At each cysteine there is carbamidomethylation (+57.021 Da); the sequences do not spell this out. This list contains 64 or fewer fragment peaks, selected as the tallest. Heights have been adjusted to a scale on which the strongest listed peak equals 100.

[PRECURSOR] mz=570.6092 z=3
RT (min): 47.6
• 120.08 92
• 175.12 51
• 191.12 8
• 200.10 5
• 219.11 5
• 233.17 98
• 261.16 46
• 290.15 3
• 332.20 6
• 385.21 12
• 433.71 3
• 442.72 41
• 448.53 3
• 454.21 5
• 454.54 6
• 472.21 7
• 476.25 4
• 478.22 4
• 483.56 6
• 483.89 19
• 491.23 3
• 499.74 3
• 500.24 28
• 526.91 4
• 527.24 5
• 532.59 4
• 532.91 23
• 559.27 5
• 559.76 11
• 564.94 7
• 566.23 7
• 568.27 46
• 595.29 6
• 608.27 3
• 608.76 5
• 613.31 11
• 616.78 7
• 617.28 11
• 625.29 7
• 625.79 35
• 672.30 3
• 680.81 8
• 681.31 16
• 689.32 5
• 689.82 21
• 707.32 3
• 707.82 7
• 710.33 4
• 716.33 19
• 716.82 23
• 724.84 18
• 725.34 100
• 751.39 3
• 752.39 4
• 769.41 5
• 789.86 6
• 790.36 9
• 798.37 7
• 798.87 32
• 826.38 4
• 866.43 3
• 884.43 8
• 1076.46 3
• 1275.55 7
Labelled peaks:
m/z 175.12: y1 +R
m/z 290.15: y2 +D
m/z 476.25: y4 +SV
m/z 613.31: y5 +H
m/z 769.41: y6 +R
m/z 385.21: y6++
m/z 884.43: y7 +D
m/z 442.72: y7++
m/z 499.74: y8++ +N
m/z 568.27: y9++ +H
m/z 625.79: y10++ +N(+0.98)
m/z 689.82: y11++ +Q
m/z 725.34: y12++ +A
m/z 483.89: y12+++
m/z 798.87: y13++ +F
m/z 532.91: y13+++
m/z 261.16: b2 +LF
m/z 332.20: b3 +A
m/z 826.38: b7
m/z 595.29: y5-H2O
m/z 751.39: y6-H2O
m/z 866.43: y7-H2O
m/z 433.71: y7-H2O++
m/z 491.23: y8-NH3++
m/z 559.27: y9-H2O++
m/z 559.76: y9-NH3++
m/z 616.78: y10-H2O++
m/z 680.81: y11-H2O++
m/z 681.31: y11-NH3++
m/z 716.33: y12-H2O++
m/z 716.82: y12-NH3++
m/z 789.86: y13-H2O++
m/z 233.17: a2
m/z 564.94: prec-NH3+++
m/z 191.12: internal FA-CO
m/z 200.10: internal AQ
m/z 219.11: internal FA
m/z 120.08: Imm-F
m/z 617.28: y10-H2O++ M+1
m/z 790.36: y13-H2O++ M+1
Proposed sequence: LFAQN(+0.98)HNDRHSVDR (fair); alternatively LFAQNHN(+0.98)DRHSVDR (speculative); alternatively LFAQ(+0.98)NHNDRHSVDR (speculative)
The site of the modification is ambiguous.
Neutral mass: 1708.806 Da

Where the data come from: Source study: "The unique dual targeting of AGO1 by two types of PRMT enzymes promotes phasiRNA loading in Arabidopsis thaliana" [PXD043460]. Sample organism: Arabidopsis thaliana. Digestion of the proteins employed trypsin. What were the spectra measured on? Q Exactive.